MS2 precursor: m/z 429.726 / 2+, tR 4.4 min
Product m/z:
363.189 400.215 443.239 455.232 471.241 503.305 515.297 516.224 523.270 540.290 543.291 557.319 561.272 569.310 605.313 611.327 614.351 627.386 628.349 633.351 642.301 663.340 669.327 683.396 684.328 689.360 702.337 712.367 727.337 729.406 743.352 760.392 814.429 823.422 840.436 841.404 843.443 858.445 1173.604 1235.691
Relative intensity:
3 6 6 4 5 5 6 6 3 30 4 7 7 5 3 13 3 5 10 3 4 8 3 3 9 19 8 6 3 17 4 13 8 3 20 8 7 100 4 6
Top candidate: ETAPERR - 98%
Elemental formula: C34H59N13O13
Theoretical neutral mass: 857.4355 Da
Intensity explained: 52%
From protein: Metabotropic glutamate receptor 2 (Grm2, Q14BI2)
Position in protein: 708-714
Observed mass: 857.437 Da
Order not shown by the fragments: P4-R6
Peak assignments:
mz,ion
443.239,y3-NH3
540.290,y4-NH3
557.319,y4
611.327,y5-NH3
628.349,y5
684.328,b6
712.367,y6-NH3
729.406,y6
858.445,parent

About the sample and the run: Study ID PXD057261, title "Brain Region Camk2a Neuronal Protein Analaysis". Source species: Mus musculus. The sample: extract: BONCAT-labelled protein enrichment (DBCO beads). Peptides were generated by digestion with trypsin. Instrument | timsTOF Pro.